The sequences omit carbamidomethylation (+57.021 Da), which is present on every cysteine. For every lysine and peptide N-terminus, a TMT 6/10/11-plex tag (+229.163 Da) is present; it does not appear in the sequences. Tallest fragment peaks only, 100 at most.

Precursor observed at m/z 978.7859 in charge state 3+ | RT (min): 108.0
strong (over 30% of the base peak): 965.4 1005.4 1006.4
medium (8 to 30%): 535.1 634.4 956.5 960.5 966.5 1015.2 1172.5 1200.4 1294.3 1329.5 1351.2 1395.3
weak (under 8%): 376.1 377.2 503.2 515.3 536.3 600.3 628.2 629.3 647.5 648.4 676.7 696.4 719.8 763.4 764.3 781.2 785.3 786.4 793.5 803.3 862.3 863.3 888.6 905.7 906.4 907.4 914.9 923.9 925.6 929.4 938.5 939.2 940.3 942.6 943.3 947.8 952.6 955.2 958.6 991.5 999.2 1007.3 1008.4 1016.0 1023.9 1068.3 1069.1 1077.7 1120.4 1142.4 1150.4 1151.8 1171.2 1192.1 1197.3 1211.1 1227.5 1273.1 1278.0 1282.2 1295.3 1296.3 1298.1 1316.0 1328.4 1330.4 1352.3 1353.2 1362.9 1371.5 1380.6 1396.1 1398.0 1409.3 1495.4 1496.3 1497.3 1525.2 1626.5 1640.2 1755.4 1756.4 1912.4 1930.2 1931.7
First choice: QCSSTLVPGSYSSGPEEGTFVCAER
Conf.: 0.99
Mods: only the fixed ones | Chemical formula: C120[13C]4H193N32[15N]O45S2 | Mass error: -0.5 ppm | Protein match: MICAL-like protein 1 (Micall1, Q8BGT6) | Measured neutral mass: 2933.336 Da
Assigned peaks: {"y4": 535.1, "y5 +V": 634.4, "y6 +F": 781.2, "y8 +GT": 939.2, "y9 +E": 1068.3, "y10 +E": 1197.3, "y11 +P": 1294.3, "y12 +G": 1351.2, "y13^2 +S": 719.8, "y18^2": 965.4, "y19^2 +V": 1015.2, "b6": 906.4, "b7 +V": 1005.4, "b23^2": 1316.0, "b24^2 +E": 1380.6, "y18-H2O^2": 956.5, "y4 iso1": 536.3, "b6 iso1": 907.4, "y8 iso1": 940.3, "b7 iso1": 1006.4, "y11 iso1": 1295.3, "y12 iso1": 1352.3}

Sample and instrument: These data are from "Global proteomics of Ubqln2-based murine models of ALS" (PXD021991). Species listed for the study: Homo sapiens and Mus musculus. Sample details: material: hippocampus; tmt channels: Ubqln2 knockout and wild type littermates mixed; method: TMT10-plex SPS-MS3, Orbitrap Fusion; fraction: 10. Protein cleavage by trypsin. Fragmentation method: CID. Fragment m/z values are accurate only to about 0.5.